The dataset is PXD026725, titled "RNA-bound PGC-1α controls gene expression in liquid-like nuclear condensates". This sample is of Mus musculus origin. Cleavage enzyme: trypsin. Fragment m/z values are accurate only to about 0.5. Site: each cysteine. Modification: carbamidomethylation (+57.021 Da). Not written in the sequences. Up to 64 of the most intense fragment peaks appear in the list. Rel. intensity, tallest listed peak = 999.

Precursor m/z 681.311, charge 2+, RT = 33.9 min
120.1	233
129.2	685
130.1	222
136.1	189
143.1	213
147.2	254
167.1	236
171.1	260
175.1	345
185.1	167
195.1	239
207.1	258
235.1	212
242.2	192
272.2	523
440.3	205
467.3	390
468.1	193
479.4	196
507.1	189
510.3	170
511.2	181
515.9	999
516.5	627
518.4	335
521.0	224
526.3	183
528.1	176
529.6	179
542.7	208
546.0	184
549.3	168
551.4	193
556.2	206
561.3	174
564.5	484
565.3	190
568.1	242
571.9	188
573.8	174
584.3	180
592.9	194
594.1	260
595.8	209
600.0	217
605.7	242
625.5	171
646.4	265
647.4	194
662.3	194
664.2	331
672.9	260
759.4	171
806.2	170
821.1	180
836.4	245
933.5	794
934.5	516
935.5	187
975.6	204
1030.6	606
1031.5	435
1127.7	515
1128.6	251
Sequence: M(+15.99)SPPPSSFNEPR (99%)
Formula: C58H88N16O20S; Intensity explained: 39%; Bonds covered: 7 of 11; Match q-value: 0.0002; Measured neutral mass: 1360.607 Da; Order not fixed by the main ion series: M1-S2, F8-E10
Annotation:
175.1  y1
272.2  y2
662.3  y5
836.4  y7
933.5  y8
467.3  y8++
1030.6  y9
515.9  y9++
1127.7  y10
564.5  y10++
235.1  b2
526.3  b5
207.1  a2
934.5  y8 M+1
1031.5  y9 M+1
1128.6  y10 M+1